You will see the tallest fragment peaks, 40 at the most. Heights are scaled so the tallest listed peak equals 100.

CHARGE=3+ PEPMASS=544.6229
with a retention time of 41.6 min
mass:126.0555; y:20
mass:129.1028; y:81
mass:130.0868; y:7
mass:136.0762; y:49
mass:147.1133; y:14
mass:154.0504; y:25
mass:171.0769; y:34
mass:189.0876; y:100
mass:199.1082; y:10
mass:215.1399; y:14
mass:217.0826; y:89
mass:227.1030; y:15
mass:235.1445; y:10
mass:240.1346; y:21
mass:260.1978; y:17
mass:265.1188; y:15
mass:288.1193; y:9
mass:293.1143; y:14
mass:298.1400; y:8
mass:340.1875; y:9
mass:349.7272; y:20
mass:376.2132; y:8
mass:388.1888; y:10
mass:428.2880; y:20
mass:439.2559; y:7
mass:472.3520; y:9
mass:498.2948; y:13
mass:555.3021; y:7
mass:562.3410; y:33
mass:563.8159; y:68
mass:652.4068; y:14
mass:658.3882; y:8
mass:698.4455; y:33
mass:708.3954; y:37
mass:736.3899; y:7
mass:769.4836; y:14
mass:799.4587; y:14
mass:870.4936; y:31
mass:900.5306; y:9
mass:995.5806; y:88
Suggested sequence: SEYEKPEAPELVLK, 0.99
Modified residues: none
Chemical formula: C74H118N16O25
Monoisotopic mass: 1630.8454 Da
Mass error: +0.9 ppm
Cleavages seen: 8 of 13
Organism: Homo sapiens
Residues whose order the peaks leave open: S1-E2, Y3-E4, P6-E7, P9-E10, L11-V12
Marked peaks: 189.0876 = a2 | 217.0826 = b2 | 995.5806 = y9 | 129.1028 = y1-H2O | 136.0762 = immonium Y | 708.3954 = y12 2+ | 562.3410 = y10 2+ | 698.4455 = y6 | 349.7272 = y6 2+ | 260.1978 = y2 | 227.1030 = int(PE) | 265.1188 = int(EY-CO) | 293.1143 = int(EY) | 147.1133 = y1 | 769.4836 = y7 | 498.2948 = y9 2+ | 199.1082 = int(PE-CO) | 472.3520 = y4 | 340.1875 = int(PEL) | 298.1400 = int(PEA) | 439.2559 = int(PELV) | 130.0868 = y1-NH3

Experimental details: The biological source of the sample is Homo sapiens. Acquired with HCD fragmentation.